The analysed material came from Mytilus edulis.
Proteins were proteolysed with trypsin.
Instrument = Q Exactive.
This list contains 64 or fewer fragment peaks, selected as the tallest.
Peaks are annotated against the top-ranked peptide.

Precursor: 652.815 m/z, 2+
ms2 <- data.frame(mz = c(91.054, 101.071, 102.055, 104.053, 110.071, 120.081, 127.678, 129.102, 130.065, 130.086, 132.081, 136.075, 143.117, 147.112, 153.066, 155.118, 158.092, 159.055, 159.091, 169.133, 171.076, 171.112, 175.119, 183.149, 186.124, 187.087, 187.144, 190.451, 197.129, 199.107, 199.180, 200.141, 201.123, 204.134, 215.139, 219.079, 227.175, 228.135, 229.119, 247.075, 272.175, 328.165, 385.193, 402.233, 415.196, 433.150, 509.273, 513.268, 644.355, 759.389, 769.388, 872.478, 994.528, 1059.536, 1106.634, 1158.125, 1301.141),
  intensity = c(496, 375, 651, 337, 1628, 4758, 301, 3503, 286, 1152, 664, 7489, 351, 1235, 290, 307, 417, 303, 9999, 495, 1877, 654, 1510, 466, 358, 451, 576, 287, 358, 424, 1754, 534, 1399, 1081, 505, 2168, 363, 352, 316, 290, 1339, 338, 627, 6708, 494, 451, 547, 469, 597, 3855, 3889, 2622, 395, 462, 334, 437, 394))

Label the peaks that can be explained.
147.112 y1+ +K; 204.134 y2+ +G; 402.233 y4+ +PT; 644.355 y6+ +LE; 759.389 y7+ +D; 872.478 y8+ +I; 247.075 b2+ +DM; 433.150 b3+ +W; 129.102 y1-H2O+; 130.086 y1-NH3+; 186.124 y2-H2O+; 513.268 y5-H2O+; 219.079 a2+; 171.112 int(PT-CO); 199.107 int(PT); 201.123 int(ID-CO); 229.119 int(ID); 415.196 int(WID); 102.055 E immonium; 104.053 M immonium; 159.091 W immonium

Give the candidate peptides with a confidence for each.
DMWIDLEPTGK (prob. 99%)

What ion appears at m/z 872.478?
m/z 872.478: y8+, the last 8 residues (IDLEPTGK), charge 1+.

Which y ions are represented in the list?
y1, y2, y4, y6, y7 and y8.

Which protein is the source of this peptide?
Protein kinase C (MEDL_35234, A0A8S3SYU1), residues 112 to 122 (not unique: other genes encoding it, 1).

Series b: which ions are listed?
b2 and b3.